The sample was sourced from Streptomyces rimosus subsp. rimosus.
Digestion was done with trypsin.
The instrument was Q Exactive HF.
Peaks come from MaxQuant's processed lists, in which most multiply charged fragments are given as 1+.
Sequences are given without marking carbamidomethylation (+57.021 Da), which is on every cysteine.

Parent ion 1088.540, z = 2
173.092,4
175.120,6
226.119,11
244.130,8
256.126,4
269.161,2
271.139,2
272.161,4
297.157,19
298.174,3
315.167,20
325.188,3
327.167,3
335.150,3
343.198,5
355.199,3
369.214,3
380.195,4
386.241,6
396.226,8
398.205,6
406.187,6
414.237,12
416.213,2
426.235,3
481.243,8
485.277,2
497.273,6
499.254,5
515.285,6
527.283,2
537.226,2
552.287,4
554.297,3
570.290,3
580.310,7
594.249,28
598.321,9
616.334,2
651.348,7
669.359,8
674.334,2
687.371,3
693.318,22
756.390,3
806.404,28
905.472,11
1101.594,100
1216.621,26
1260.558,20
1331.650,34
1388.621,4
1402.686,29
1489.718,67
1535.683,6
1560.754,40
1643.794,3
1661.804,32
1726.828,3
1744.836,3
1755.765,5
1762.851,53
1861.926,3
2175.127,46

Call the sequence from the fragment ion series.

The precursor appears at m/z 1088.540 with charge 2+; its neutral mass is 2175.065 Da.

Reading the y ions from the C-terminus, with water plus a proton (19.018) as the start:
y1 175.120: +156.102 = R
y2 335.150: +160.030 = C(+57.02)
y3 406.187: +71.037 = A
y4 537.226: +131.039 = M
y5 594.249: +57.023 = G
y6 693.318: +99.069 = V
y7 806.404: +113.086 = L/I
y8 905.472: +99.068 = V
y10 1101.594: +196.122 = tentatively P + V, order unknown
y11 1216.621: +115.027 = D
y12 1331.650: +115.029 = D
y13 1402.686: +71.036 = A
y14 1489.718: +87.032 = S
y15 1560.754: +71.036 = A
y16 1661.804: +101.050 = T
y17 1762.851: +101.047 = T
y18 1861.926: +99.075 = V
From the last y ion up to MH+: 314.15 = tentatively Q + W, order unknown

Reading the b ions from the N-terminus, with a proton (1.007) as the start:
b(n) 244.130: +243.123 = tentatively D + K, or R + S, order unknown
b(n) 315.167: +71.037 = A
b(n) 414.237: +99.070 = V
b(n) 515.285: +101.048 = T
b(n) 616.334: +101.049 = T
b(n) 687.371: +71.037 = A

That gives <gap 243.123>AVTTASADD<gap 196.122>VLVGMACR; these steps do not settle the rest. I and L are not distinguished.

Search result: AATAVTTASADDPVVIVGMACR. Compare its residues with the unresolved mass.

- AAT: calculated 243.122, observed 243.123
- PV: calculated 196.121, observed 196.122
Peptide mass: 2175.066 Da (calculated).

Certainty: confident
Annotated peaks:
int. AT 173.09
y_1 175.12
b_3-H2O 226.12
b_3 244.13
int. TAV 272.16
b_4-H2O 297.16
b_4 315.17
y_2 335.15
int. ATAV 343.20
a_5 386.24
b_5-H2O 396.23
y_3 406.19
b_5 414.24
b_6-H2O 497.27
b_6 515.29
y_4 537.23
y_5 594.25
b_7-H2O 598.32
b_7 616.33
b_8-H2O 669.36
b_8 687.37
y_6 693.32
b_9-H2O 756.39
y_7 806.40
y_8 905.47
y_10 1101.59
y_11 1216.62
y_12 1331.65
y_13 1402.69
y_14 1489.72
y_15 1560.75
y_16-H2O 1643.79
y_16 1661.80
y_17-H2O 1744.84
y_17 1762.85
y_18 1861.93